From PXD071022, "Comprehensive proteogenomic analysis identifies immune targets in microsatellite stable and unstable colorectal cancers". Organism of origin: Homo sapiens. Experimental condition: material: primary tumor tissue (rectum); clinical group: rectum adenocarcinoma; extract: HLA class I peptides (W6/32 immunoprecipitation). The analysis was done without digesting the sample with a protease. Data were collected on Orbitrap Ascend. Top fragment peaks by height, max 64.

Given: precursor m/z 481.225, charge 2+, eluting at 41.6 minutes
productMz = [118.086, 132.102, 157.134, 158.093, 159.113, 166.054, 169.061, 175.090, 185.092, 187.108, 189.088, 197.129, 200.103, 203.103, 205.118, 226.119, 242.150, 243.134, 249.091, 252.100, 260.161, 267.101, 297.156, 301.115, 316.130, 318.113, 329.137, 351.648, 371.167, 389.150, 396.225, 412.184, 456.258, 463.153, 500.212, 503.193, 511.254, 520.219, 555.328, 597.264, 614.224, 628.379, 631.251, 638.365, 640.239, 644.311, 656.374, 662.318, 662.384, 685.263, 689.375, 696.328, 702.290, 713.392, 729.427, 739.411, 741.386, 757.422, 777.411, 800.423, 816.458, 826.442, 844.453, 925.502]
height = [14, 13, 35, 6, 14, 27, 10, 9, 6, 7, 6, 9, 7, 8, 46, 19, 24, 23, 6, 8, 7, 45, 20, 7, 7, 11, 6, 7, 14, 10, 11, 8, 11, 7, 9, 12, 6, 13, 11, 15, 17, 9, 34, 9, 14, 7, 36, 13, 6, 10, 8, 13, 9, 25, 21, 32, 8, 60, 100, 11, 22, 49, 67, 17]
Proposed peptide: MADANQAQL (very likely, 90%)
Mods: none
Molecular formula: C38H64N12O15S
Intensity explained: 16%
From protein: Polypyrimidine tract-binding protein 3 (PTBP3, O95758)
Precursor neutral mass: 960.435 Da
Order not shown by the fragments: M1-D3
Ion assignments: y(1) 132.102; y(2) 260.161; b(3) 318.113; b(4) 389.150; b(5) 503.193; b(6) 631.251; b(7) 702.290; y(2)-H2O 242.150; y(2)-NH3 243.134; b(6)-NH3 614.224; b(7)-NH3 685.263; a(2) 175.090